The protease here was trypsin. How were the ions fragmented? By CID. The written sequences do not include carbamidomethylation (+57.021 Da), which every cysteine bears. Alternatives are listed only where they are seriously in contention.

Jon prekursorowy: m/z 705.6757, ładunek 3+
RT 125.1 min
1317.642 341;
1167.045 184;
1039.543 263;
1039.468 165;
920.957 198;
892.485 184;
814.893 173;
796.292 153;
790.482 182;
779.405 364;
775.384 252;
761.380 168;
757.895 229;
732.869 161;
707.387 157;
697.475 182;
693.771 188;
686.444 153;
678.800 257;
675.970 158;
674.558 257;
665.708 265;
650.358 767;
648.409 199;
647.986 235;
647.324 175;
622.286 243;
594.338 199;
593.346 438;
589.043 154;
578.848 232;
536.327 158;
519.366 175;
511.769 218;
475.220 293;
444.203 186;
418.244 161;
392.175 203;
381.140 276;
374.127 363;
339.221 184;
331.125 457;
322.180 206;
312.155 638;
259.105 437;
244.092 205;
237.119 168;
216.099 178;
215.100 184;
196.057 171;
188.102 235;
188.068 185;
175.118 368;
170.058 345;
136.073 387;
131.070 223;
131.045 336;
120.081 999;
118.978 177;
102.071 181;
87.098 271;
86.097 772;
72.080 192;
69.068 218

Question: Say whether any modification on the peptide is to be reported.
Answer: Yes, it is modified: carbamylation on the N-terminus.

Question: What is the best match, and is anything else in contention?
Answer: (+43.01)-SGADLDPVDYFIEGGTLFR (90%)

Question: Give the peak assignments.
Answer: 72.080 imm(V); 86.097 imm(L/I); 120.081 imm(F); 131.045 b1; 136.073 imm(Y); 170.058 b2-18; 175.118 y1; 188.068 b2; 215.100 VD internal; 216.099 GGT internal; 244.092 GAD internal; 259.105 b3; 312.155 DPV internal; 374.127 b4; 418.244 y3-17; 475.220 PVDY internal; 511.769 y9-17^2; 536.327 y4; 593.346 y5; 622.286 PVDYF internal; 650.358 y6; 761.380 y7-18; 779.405 y7; 814.893 y14^2; 892.485 y8; 1039.543 y9; 1317.642 y11

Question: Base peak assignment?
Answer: mz=120.081; ion=imm(F); description=the immonium ion of phenylalanine

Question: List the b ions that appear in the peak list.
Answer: b1, b2, b3 and b4.